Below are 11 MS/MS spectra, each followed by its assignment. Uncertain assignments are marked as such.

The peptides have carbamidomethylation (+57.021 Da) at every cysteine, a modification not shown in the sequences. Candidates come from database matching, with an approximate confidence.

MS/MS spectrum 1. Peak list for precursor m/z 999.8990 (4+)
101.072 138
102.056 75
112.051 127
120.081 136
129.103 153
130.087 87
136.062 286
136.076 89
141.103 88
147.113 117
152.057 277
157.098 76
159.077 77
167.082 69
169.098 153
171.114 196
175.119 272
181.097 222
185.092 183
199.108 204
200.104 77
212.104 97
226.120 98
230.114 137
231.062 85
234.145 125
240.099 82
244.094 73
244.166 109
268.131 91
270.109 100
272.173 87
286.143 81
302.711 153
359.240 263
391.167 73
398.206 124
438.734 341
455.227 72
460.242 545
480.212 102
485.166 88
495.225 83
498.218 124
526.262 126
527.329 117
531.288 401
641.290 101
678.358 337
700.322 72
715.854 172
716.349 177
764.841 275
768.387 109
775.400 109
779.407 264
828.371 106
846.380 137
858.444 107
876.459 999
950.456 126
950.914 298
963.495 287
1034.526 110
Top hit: QTTT(+79.97)TTTEPTAQQDQESNDNN(+0.98)DDDDDASPTFGDLAR at M+1
Estimated confidence: doubtful
Other candidates: QTTT(+79.97)TTTEPTAQQDQESNDN(+0.98)NDDDDDASPTFGDLAR at M+1 - doubtful; QTTT(+79.97)TTTEPTAQQDQESN(+0.98)DNNDDDDDASPTFGDLAR at M+1 - doubtful; QTTTT(+79.97)TTEPTAQQDQESNDNNDDDDDASPTFGDLAR at M+2 - doubtful
Measured neutral mass: 3995.567 Da (M+1 peak)
What each peak is, assuming the first:
- a_1, 101.072
- imm. E, 102.056
- imm. F, 120.081
- y_1, 175.119
- b_2-H2O, 212.104
- b_2, 230.114
- y_3, 359.240
- PTAQ internal, 398.206
- y_8^2, 438.734
- TTT(+79.97)T internal, 485.166
- PTAQQ internal, 526.262
- y_5, 531.288
- PTAQQD internal, 641.290
- y_6, 678.358
- y_7, 779.407
- b_8-H3PO4, 846.380
- y_8-H2O, 858.444
- y_8, 876.459
- y_9, 963.495
- y_10, 1034.526

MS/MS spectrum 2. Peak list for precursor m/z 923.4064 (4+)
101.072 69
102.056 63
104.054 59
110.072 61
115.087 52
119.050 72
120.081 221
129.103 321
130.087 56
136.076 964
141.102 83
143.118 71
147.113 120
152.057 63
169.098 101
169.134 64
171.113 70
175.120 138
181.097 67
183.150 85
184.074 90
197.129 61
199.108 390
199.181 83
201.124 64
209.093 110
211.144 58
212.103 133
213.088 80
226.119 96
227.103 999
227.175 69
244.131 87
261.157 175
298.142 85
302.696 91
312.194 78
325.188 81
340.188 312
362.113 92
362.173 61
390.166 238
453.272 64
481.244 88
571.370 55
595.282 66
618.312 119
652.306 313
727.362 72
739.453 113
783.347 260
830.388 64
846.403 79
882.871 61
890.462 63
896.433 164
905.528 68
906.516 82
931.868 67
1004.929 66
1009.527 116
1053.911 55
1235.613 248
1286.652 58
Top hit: LDM(+15.99)KDEDRTNTFCGT(+79.97)PEYLAPELLMGNGYNK at M+2
Estimated confidence: leaning
Other candidates: LDM(+15.99)KDEDRTNT(+79.97)FCGTPEYLAPELLMGNGYNK at M+2 - doubtful; LDM(+15.99)KDEDRT(+79.97)NTFCGTPEYLAPELLMGNGYNK at M+2 - doubtful
These differ only in where the modification sits.
Source protein: non-specific serine/threonine protein kinase (stk-50, Q7RVX6)
Measured neutral mass: 3689.596 Da (M+2 peak)
What each peak is, assuming the first:
- imm. E, 102.056
- imm. M, 104.054
- imm. F, 120.081
- y_1-H2O, 129.103
- y_1-NH3, 130.087
- imm. Y, 136.076
- y_1, 147.113
- a_2, 201.124
- y_2-NH3, 244.131
- y_2, 261.157
- y_5^2, 298.142
- PEL internal, 340.188
- PEY internal, 390.166
- PELL internal, 453.272
- y_4, 481.244
- y_5, 595.282
- y_11^2, 618.312
- y_6, 652.306
- y_7, 783.347
- y_8, 896.433
- b_15-H2O^2, 931.868
- b_17-H3PO4^2, 1004.929
- y_9, 1009.527
- b_17^2, 1053.911
- y_11, 1235.613

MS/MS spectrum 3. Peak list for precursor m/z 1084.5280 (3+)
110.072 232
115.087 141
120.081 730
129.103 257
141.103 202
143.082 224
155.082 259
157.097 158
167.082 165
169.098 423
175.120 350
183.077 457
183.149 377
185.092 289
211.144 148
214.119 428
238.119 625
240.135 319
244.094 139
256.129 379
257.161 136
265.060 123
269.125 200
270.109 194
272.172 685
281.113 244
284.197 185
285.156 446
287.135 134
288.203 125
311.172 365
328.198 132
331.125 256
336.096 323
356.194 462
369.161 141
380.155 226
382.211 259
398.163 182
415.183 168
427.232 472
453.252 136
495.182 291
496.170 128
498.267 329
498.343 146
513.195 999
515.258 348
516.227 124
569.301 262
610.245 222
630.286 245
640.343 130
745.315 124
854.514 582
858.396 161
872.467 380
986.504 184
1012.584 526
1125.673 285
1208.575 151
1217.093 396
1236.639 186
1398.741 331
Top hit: AAAAAAAAM(+15.99)NTRFASDTTNSQTTTLPKPFT(+79.97)K
Estimated confidence: doubtful
Other candidates: AAAAAAAAM(+15.99)NTRFASDTTNSQTTT(+79.97)LPKPFTK - doubtful; AAAAAAAAM(+15.99)NTRFAS(+79.97)DTTNSQTTTLPKPFTK - doubtful; AAAAAAAAM(+15.99)NTRFASDTTNSQTT(+79.97)TLPKPFTK - doubtful
These differ only in where the modification sits.
Measured neutral mass: 3250.562 Da
What each peak is, assuming the first:
- a_2, 115.087
- imm. F, 120.081
- y_1-H2O, 129.103
- b_2, 143.082
- b_3, 214.119
- a_4, 257.161
- b_4, 285.156
- a_5, 328.198
- b_5, 356.194
- b_6, 427.232
- b_7, 498.267
- b_8, 569.301

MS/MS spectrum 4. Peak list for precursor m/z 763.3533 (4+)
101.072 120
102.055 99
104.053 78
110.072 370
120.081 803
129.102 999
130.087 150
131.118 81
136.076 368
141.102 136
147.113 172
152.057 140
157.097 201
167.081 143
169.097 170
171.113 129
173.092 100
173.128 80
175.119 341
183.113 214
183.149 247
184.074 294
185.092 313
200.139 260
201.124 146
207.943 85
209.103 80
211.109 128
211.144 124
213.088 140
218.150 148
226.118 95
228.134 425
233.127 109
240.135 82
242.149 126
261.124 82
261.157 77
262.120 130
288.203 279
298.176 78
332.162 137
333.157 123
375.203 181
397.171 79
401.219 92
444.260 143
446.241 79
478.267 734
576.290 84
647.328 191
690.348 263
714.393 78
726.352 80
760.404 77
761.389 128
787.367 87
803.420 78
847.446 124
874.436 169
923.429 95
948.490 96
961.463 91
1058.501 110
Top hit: not identified
Measured neutral mass: 3049.384 Da

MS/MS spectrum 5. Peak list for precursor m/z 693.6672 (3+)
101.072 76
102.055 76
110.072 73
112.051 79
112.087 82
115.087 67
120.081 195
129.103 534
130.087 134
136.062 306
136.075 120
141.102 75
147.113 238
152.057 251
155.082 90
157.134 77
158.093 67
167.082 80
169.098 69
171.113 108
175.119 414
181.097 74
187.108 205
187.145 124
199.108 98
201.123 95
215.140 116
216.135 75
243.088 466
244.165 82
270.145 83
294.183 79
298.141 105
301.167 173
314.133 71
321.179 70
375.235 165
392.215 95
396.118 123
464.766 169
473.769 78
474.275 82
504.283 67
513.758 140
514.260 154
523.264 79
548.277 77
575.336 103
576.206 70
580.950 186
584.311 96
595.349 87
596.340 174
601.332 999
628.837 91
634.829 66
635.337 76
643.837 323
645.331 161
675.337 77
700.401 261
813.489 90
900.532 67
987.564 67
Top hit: DVT(+79.97)PTPGTGGGASSLVPESIR at M+1
Estimated confidence: leaning
Other candidates: DVTPT(+79.97)PGTGGGASSLVPESIR at M+1 - doubtful
These differ only in where the modification sits.
Source protein: Protein YOP1 (NCU05521, V5ILG0)
Measured neutral mass: 2077.980 Da (M+1 peak)
What each peak is, assuming the first:
- imm. E, 102.055
- imm. R-NH3, 112.087
- y_1-NH3, 158.093
- y_1, 175.119
- a_2, 187.108
- b_3-H3PO4, 298.141
- y_5^2, 301.167
- PES internal, 314.133
- y_3, 375.235
- b_3, 396.118
- y_4, 504.283
- b_5-H2O, 576.206
- y_5-NH3, 584.311
- y_5, 601.332
- y_6, 700.401
- y_7, 813.489
- y_8, 900.532
- y_9, 987.564

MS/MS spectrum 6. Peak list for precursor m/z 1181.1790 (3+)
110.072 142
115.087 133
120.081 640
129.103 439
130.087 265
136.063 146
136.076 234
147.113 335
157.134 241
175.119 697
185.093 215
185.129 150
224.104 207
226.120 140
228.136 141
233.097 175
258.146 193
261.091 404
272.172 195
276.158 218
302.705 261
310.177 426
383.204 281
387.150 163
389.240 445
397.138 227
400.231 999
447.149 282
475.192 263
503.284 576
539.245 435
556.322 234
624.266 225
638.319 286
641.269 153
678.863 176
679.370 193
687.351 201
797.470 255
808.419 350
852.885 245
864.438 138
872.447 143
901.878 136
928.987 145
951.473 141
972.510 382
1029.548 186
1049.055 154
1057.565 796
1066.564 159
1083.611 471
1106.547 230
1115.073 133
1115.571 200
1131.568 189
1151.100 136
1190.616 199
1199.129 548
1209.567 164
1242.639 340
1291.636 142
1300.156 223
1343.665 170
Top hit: FS(+79.97)GGSGPSSDSPADGLSLQSTAGNRYS(+79.97)AGLGVPQR at M+1
Estimated confidence: tentative
Other candidates: FSGGS(+79.97)GPSSDSPADGLSLQSTAGNRYS(+79.97)AGLGVPQR at M+1 - tentative; FSGGSGPS(+79.97)SDSPADGLSLQSTAGNRYS(+79.97)AGLGVPQR at M+1 - doubtful
These differ only in where the modification sits.
Source protein: MAP kinase activator (NCU06593, Q7S9S2)
Measured neutral mass: 3540.515 Da (M+1 peak)
What each peak is, assuming the first:
- imm. F, 120.081
- imm. Y, 136.076
- y_1, 175.119
- PS internal, 185.093
- PQ internal, 226.120
- GLG internal, 228.136
- GLS internal, 258.146
- y_3-NH3, 383.204
- PSSD internal, 387.150
- y_3, 400.231
- b_6-H3PO4, 475.192
- y_5, 556.322
- y_13-H3PO4^2, 678.863
- y_13-H3PO4^2 iso1, 679.370
- y_8, 797.470
- y_16-H3PO4^2, 808.419
- y_17-H3PO4^2, 872.447
- y_18-H3PO4^2, 928.987
- y_19-H3PO4^2, 972.510
- y_10-H3PO4, 1029.548
- y_21-H3PO4^2, 1057.565
- y_21^2, 1106.547
- y_22-H3PO4^2, 1115.073
- y_22-H3PO4^2 iso1, 1115.571
- y_24-H3PO4^2, 1199.129
- y_25-H3PO4^2, 1242.639
- y_25^2, 1291.636
- y_26-H3PO4^2, 1300.156
- y_27-H3PO4^2, 1343.665

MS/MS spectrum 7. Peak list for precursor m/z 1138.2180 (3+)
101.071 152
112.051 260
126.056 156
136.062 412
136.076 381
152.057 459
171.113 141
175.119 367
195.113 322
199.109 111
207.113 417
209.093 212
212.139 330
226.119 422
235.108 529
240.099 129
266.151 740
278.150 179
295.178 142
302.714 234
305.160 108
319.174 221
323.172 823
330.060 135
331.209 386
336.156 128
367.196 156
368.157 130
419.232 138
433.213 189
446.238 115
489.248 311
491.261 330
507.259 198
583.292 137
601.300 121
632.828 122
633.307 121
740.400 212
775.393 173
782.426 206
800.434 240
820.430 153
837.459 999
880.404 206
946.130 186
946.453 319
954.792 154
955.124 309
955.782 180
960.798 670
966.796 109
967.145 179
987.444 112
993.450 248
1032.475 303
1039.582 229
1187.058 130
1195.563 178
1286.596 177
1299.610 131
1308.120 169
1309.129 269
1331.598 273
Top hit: ELPPQPSPPVPQQQQQQQQQT(+79.97)TPPPTNGVR at M+2
Estimated confidence: doubtful
Other candidates: ELPPQPSPPVPQQQQQQQQQTT(+79.97)PPPTNGVR at M+2 - doubtful; ELPPQPS(+79.97)PPVPQQQQQQQQQTTPPPTNGVR at M+2 - doubtful
These differ only in where the modification sits.
Measured neutral mass: 3411.632 Da (M+2 peak)
What each peak is, assuming the first:
- imm. Q, 101.071
- y_1, 175.119
- y_3, 331.209
- y_8^2, 419.232
- y_7, 740.400
- y_8-NH3, 820.430
- y_8, 837.459
- y_15^2, 880.404

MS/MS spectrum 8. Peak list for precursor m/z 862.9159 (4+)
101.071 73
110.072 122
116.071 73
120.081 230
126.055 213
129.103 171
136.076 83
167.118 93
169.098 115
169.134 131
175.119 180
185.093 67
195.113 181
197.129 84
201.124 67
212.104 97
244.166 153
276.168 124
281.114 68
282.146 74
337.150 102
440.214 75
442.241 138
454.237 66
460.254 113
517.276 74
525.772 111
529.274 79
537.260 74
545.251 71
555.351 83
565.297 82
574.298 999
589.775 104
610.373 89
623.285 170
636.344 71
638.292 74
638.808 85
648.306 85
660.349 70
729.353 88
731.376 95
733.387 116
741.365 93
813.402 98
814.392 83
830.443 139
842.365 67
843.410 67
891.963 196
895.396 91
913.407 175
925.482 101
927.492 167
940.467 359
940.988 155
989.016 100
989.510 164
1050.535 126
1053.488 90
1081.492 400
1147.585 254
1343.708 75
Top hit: STASSPSHSAPAPPPPPPPSSAPVPPSLSHS(+79.97)PSTR at M+2
Estimated confidence: tentative
Other candidates: STASSPSHSAPAPPPPPPPSSAPVPPSLSHSPS(+79.97)TR at M+2 - doubtful
These differ only in where the modification sits.
Measured neutral mass: 3447.634 Da (M+2 peak)
What each peak is, assuming the first:
- imm. H, 110.072
- PP-CO internal, 167.118
- AP internal, 169.098
- PV-CO internal, 169.134
- y_1, 175.119
- SP internal, 185.093
- PP internal, 195.113
- PV internal, 197.129
- SL internal, 201.124
- y_2, 276.168
- PPS internal, 282.146
- PPSSA internal, 440.214
- y_4-H2O, 442.241
- y_4, 460.254
- y_10-H3PO4^2, 525.772
- y_5-H3PO4, 529.274
- y_11-H3PO4^2, 574.298
- b_13^2, 589.775
- y_11^2, 623.285
- b_9, 842.365
- y_18-H3PO4^2, 891.963
- b_10-H2O, 895.396
- b_10, 913.407
- y_20-H3PO4^2, 989.016
- y_20-H3PO4^2 iso1, 989.510
- y_10-H3PO4, 1050.535
- b_12, 1081.492
- y_11-H3PO4, 1147.585
- y_13-H3PO4, 1343.708

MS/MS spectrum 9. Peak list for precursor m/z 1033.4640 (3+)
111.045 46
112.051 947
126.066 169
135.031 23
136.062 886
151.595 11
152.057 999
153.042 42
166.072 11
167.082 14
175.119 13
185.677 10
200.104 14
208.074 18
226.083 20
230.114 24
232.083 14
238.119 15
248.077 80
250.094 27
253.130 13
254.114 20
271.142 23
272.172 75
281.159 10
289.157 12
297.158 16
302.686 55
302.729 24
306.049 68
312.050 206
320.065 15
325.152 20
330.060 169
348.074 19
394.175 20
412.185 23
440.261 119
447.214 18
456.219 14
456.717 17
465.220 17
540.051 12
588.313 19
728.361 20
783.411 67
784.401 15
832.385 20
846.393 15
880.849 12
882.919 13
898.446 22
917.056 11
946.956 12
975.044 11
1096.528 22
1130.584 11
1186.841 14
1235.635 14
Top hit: QAAASASSATT(+79.97)QAATPSASSSSPTN(+0.98)GASQPAPR at M+1
Estimated confidence: leaning
Measured neutral mass: 3097.370 Da (M+1 peak)
What each peak is:
- y_1, 175.119
- b_2, 200.104
- b_3-H2O, 253.130
- b_3-NH3, 254.114
- b_3, 271.142
- y_2, 272.172
- b_4-NH3, 325.152
- b_5-NH3, 412.185
- y_4, 440.261
- y_8, 783.411
- b_10, 846.393
- y_9, 898.446
- y_11, 1096.528

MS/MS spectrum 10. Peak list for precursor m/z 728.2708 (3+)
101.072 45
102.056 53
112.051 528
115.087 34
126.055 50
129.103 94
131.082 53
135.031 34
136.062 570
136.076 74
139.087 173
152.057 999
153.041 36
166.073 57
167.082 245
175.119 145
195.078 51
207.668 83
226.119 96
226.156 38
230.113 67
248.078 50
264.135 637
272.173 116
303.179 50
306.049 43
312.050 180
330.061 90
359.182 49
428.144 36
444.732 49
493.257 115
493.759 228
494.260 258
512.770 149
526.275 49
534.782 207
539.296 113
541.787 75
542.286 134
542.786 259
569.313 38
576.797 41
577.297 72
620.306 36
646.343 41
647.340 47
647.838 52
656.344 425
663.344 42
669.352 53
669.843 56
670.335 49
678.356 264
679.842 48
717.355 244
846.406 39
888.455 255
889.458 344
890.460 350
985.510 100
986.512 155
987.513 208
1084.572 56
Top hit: no peptide assigned
Measured neutral mass: 2181.791 Da

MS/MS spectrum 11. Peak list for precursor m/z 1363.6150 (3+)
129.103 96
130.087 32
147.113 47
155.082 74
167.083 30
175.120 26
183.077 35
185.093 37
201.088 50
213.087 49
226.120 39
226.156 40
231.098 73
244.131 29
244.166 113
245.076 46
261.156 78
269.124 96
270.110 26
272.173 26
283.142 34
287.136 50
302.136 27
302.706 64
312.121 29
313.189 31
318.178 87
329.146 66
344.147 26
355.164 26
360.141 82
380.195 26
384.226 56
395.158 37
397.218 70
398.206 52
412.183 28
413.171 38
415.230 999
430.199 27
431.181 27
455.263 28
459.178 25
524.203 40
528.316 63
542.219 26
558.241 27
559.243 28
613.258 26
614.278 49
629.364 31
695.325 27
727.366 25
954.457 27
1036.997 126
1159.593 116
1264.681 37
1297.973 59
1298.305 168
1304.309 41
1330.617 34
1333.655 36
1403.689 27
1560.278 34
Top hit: TEEIETAPAPEPEAERRPS(+79.97)PAAATAEPATEAAAAAAAS(+79.97)PK at M+1
Estimated confidence: tentative
Other candidates: TEEIET(+79.97)APAPEPEAERRPSPAAATAEPATEAAAAAAAS(+79.97)PK at M+1 - doubtful
These differ only in where the modification sits.
Measured neutral mass: 4087.823 Da (M+1 peak)
What each peak is, assuming the first:
- y_1-H2O, 129.103
- y_1-NH3, 130.087
- y_1, 147.113
- b_2-H2O, 213.087
- y_2-H2O, 226.156
- b_2, 231.098
- y_2, 244.166
- y_3-H3PO4, 313.189
- b_3, 360.141
- y_4-H3PO4, 384.226
- y_5-H3PO4, 455.263
- b_19-H3PO4^2, 1036.997

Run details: Material from Neurospora crassa was analysed. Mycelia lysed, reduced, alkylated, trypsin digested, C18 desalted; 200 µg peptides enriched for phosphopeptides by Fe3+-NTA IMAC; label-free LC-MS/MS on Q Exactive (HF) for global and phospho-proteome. Digest: trypsin.